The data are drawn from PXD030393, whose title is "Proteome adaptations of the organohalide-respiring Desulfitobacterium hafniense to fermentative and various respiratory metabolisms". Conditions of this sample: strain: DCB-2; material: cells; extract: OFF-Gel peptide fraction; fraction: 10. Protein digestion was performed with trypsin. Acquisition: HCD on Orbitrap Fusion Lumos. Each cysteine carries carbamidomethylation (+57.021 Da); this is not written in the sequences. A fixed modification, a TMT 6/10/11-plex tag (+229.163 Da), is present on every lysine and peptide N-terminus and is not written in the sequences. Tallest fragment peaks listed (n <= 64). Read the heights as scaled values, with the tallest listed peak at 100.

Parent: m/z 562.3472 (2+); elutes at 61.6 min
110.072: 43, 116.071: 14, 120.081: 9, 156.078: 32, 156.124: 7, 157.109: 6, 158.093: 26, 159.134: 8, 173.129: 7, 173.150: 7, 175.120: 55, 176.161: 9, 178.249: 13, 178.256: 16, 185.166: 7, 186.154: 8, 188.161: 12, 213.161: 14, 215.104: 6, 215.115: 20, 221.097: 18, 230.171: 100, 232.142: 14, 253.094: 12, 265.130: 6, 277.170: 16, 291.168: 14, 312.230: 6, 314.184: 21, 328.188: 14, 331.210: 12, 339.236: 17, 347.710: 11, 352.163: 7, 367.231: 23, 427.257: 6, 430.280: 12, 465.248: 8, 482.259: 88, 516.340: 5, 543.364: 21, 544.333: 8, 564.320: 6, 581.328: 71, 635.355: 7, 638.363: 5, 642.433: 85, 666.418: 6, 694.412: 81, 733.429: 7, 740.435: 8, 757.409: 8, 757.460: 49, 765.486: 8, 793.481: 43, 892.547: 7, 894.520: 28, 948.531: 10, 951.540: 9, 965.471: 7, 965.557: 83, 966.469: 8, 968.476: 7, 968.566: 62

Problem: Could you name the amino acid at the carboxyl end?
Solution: Arginine [R].

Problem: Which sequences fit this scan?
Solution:
1) HDVLVVGR, 99%

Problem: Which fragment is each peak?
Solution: imm. H 110.072; y1-H2O 157.109; y1-NH3 158.093; y1 175.120; int(VL-CO) 185.166; int(VL) 213.161; int(DV) 215.104; y2-NH3 215.115; intact tag 230.171; y2 232.142; int(VLV) 312.230; y3-NH3 314.184; int(DVL) 328.188; y3 331.210; a1 339.236; b4++ 347.710; b1 367.231; int(DVLV) 427.257; y4 430.280; b2 482.259; y5 543.364; b3 581.328; y6 642.433; a4 666.418; b4 694.412; y7-NH3 740.435; y7 757.460; a5 765.486; b5 793.481; b6 892.547

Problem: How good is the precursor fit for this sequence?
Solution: The calculated value is m/z 562.3429, and the resulting error is +7.7 ppm.